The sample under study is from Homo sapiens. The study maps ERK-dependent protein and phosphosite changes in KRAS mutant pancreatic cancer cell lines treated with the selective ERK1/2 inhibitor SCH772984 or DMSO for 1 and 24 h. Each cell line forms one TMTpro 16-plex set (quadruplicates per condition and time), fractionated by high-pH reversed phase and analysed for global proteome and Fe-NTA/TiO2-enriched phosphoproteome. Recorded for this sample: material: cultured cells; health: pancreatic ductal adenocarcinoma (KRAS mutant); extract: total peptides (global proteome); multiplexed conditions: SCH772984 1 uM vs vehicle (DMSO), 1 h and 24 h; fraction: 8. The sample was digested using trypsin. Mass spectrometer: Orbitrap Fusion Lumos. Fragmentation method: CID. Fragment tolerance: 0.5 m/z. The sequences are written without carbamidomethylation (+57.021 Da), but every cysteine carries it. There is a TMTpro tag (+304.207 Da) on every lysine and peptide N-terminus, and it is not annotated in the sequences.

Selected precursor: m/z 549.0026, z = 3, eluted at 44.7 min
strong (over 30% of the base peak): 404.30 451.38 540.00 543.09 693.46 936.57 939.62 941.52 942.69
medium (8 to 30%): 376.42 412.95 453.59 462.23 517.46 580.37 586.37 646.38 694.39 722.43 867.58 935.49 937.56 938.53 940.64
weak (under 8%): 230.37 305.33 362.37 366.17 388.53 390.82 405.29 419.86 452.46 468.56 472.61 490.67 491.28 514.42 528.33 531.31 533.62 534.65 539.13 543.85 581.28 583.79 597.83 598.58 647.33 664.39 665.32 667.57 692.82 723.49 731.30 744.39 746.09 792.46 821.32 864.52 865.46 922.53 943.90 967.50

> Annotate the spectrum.
b5(2+) (412.95) | y1 (451.38) | y1 iso1 (452.46) | b6-H2O(2+) or y6-NH3(2+) (453.59) | b6(2+) or y6(2+) (462.23) | precursor-H2O(3+) (543.09) | b3 (586.37) | b9(2+) (597.83) | y3 (665.32) | y4 (722.43) | y6 (922.53)

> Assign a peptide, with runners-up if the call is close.
LPAHTVGDVK
Posterior probability: 98%

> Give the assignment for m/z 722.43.
Assignment for m/z 722.43: y4, i.e. the last 4 residues (GDVK), charge 1+.